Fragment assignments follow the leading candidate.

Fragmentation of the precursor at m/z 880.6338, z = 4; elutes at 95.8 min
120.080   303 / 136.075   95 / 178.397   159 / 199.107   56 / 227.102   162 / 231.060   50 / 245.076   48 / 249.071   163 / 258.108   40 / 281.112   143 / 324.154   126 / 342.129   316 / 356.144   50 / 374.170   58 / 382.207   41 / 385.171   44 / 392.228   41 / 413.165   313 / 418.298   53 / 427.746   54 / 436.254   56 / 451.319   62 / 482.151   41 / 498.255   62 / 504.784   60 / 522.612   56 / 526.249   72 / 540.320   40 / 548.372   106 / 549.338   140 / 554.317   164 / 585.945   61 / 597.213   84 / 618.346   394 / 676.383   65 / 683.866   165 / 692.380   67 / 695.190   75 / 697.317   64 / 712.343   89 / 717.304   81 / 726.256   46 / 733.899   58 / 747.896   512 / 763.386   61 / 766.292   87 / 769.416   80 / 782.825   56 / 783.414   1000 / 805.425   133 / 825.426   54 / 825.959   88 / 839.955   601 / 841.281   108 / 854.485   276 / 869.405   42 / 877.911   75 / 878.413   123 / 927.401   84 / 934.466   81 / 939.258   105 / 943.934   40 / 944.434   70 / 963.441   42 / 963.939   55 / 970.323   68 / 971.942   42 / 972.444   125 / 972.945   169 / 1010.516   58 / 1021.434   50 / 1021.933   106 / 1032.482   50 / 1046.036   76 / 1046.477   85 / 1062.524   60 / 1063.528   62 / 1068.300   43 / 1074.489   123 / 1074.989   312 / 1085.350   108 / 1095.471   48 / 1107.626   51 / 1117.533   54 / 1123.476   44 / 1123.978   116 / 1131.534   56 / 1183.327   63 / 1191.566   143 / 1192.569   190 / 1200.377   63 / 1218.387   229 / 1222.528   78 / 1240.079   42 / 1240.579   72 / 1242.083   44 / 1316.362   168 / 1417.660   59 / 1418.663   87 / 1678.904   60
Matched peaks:
ion	m/z
y2 +DD	249.07
y11	1316.36
b1 +(+304.21)-M	436.25
b2 +L	549.34
b4 2+ +PH	392.23
b5 +A	854.49
b5 2+	427.75
b7 2+ +PG	504.78
b8 +V	1107.63
b8 2+	554.32
b9 2+ +Q	618.35
b10 2+ +M	683.87
b11 2+ +Q	747.90
b12 2+ +A	783.41
b13 +I	1678.90
b13 2+	839.96
b16 2+ +PED	1010.52
b17 2+ +A	1046.04
y2-H2O	231.06
y11-H3PO4	1218.39
internal PED	342.13
internal PEE	356.14
internal PGVQ	382.21
internal PEDA	413.17
internal PEDAI	526.25
internal PEES(+79.97)GD	695.19
Peptide call: (+304.21)-MLPHAPGVQMQAIPEDAIPEES(+79.97)GDEDEDD (prob. 0.99)
Molecular formula: C138[13C]7H225N34[15N]2O59PS2
Monoisotopic mass: 3518.5067 Da
Mass error: -0.2 ppm
Organism: Homo sapiens
Neutral mass: 3518.506 Da
Residues whose order the peaks leave open: P3-H4, P6-G7, P14-D16, P19-E27

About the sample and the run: This one is from Homo sapiens. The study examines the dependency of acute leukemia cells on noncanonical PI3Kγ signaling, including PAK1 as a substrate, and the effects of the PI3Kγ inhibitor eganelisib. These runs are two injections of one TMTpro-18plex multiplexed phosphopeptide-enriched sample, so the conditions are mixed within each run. Conditions of this sample: extract: phosphopeptide enrichment (Fe-NTA). Proteolysis was carried out with trypsin. Acquired on Orbitrap Fusion Lumos with HCD.